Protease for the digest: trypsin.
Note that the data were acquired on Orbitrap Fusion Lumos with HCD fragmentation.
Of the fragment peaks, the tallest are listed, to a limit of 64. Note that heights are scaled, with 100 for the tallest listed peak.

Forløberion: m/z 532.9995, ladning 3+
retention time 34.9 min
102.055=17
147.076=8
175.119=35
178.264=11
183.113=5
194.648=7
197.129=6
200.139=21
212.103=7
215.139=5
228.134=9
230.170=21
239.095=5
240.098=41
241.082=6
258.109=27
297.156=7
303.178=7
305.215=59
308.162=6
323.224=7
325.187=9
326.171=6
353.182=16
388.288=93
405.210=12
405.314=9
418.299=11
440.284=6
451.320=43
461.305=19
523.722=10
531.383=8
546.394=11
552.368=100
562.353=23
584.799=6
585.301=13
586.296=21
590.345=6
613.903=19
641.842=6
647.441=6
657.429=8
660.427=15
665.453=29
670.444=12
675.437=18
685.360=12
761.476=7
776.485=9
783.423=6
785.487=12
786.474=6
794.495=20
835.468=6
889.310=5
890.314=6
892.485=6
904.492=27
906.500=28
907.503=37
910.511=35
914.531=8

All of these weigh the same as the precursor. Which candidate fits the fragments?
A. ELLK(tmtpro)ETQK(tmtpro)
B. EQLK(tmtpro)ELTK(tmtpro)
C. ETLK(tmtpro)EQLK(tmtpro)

The answer is B, EQLK(tmtpro)ELTK(tmtpro). Matched ions (b and y): 1 for A, 7 for B and 2 for C.

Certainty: 0.99
Matched peaks:
y1 +K(tmtpro) 451.320
y2 +T 552.368
y3 +L 665.453
y4 +E 794.495
y5^2 +K(tmtpro) 613.903
y6^2 +L 670.444
b2 +EQ 258.109
y3-H2O 647.441
y4-H2O 776.485
b2-H2O 240.098
b2-NH3 241.082
b3-H2O 353.182
b4-H2O 785.487
b4-NH3 786.474
b5-H2O 914.531
a1 102.055
internal LK(tmtpro)E-H2O 657.429
internal LK(tmtpro)E 675.437
whole tag 305.215